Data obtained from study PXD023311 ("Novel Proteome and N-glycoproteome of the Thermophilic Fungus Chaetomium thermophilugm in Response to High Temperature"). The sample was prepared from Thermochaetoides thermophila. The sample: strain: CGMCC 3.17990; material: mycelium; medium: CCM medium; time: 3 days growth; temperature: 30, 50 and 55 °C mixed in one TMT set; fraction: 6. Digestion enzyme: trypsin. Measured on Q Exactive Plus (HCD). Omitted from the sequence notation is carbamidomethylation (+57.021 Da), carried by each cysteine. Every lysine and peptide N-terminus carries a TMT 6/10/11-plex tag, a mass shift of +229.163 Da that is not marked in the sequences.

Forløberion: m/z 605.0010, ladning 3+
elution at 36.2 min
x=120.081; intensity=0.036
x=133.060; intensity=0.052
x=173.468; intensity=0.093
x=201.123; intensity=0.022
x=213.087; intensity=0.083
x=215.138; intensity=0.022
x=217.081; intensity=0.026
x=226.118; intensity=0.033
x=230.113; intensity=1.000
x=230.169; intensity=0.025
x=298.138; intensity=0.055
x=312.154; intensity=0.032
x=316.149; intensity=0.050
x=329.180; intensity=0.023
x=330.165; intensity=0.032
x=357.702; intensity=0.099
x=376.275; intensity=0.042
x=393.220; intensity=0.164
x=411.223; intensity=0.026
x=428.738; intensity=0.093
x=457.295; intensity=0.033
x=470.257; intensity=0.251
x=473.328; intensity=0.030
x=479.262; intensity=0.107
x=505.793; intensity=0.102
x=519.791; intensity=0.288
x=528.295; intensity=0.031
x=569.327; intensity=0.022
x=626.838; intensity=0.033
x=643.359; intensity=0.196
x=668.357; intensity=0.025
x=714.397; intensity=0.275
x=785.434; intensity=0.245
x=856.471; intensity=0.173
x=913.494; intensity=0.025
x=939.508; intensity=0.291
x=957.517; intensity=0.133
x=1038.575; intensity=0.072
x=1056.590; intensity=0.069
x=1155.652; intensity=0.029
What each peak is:
| m/z | ion |
|---|---|
| 133.060 | y1+ +N |
| 230.113 | y2+ +P |
| 329.180 | y3+ +V |
| 457.295 | b2+ +NI |
| 643.359 | b4+ +AD |
| 714.397 | b5+ +A |
| 785.434 | b6+ +A |
| 856.471 | b7+ +A |
| 957.517 | b8+ +T |
| 1056.590 | b9+ +V |
| 1155.652 | b10+ +V |
| 213.087 | y2-NH3+ |
| 312.154 | y3-NH3+ |
| 939.508 | b8-H2O+ |
| 1038.575 | b9-H2O+ |
| 201.123 | int TV |
| 215.138 | int TL |
| 217.081 | int DT |
| 298.138 | int VDT-H2O |
| 316.149 | int VDT |
| 330.165 | int DTL |
| 230.169 | intact tag |
First choice: NIADAAATVVDTLVPN
Chance of being right: 99%
Also possible: none close
Modifications: only the fixed ones | Chemical formula: C76[13C]4H134N19[15N]O27 | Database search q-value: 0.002 | Protein match: NmrA-like domain-containing protein (CTHT_0072310, G0SFV9) | Neutral mass: 1811.981 Da | Termini: one end was not made by the enzyme